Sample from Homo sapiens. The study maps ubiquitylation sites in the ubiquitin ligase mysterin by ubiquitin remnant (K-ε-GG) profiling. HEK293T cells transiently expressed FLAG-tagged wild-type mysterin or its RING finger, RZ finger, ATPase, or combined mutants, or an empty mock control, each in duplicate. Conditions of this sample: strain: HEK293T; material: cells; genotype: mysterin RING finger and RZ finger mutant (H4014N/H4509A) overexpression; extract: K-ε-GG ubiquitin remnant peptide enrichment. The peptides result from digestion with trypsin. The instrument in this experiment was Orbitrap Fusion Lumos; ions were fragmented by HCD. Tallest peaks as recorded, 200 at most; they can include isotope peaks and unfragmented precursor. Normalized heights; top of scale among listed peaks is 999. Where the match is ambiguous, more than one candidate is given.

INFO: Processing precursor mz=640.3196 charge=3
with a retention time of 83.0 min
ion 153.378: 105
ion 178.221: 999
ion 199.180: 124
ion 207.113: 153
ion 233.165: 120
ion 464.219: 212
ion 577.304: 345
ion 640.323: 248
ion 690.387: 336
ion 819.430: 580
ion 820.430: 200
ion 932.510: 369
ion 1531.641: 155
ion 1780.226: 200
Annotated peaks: 464.219 is y4 | 577.304 is y5 | 640.323 is precursor³⁺ | 690.387 is y6 | 819.430 is y7 | 820.430 is y7 13C | 932.510 is y8
Candidates:
#1 DGK[+114.0429]TLNDELEIIEGMK [90%]
Modified residues: a diglycine remnant of ubiquitin on K3
Elemental formula: C80H135N21O31S
Explained intensity: 55%
Cleavages seen: 5 of 15
From protein: 60 kDa heat shock protein, mitochondrial (HSPD1, P10809)
Residues: 203-218
Protein's organism: Homo sapiens